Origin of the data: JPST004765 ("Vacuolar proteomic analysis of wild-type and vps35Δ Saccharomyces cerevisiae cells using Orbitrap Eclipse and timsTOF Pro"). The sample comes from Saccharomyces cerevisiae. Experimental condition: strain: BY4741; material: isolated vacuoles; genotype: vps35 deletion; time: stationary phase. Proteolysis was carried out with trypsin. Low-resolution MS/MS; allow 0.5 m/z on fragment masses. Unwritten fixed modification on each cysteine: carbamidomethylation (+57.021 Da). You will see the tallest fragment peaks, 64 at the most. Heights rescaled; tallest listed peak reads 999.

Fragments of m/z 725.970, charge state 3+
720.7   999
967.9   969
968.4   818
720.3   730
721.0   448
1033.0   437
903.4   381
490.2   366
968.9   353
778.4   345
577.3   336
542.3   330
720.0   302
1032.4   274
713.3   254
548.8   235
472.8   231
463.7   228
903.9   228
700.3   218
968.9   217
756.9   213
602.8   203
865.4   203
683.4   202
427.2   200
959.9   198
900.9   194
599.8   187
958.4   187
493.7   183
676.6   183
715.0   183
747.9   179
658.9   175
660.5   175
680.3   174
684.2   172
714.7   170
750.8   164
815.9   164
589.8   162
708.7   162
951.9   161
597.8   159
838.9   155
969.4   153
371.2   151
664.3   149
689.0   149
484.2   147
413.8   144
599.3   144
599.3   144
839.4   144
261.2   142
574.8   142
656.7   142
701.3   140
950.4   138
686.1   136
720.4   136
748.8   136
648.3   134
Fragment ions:
- 261.2: y2+
- 577.3: y5+
- 664.3: y6+
- 778.4: y7+
- 865.4: y8+
- 490.2: y9++
- 683.4: y13++
- 838.9: y16++
- 903.4: y17++
- 967.9: y18++
- 371.2: b3+
- 463.7: b8++
- 599.3: b11++
- 656.7: b12++
- 756.9: b14++
- 900.9: b17++
- 958.4: b18++
- 720.3: p-H2O+++
Call: LQEESHSN(+0.98)GVDNSNSNSDNK
Match probability: 95%
Calculated monoisotopic mass: 2174.8948 Da
Explained intensity: 33%
Protein: DNA-binding protein RAP1 (RAP1, P11938)
Protein's organism: Saccharomyces cerevisiae
Observed mass: 2174.888 Da
Residues the ladder does not order: L1-Q2, S5-S7, G9-D11, N16-S17, N19-K20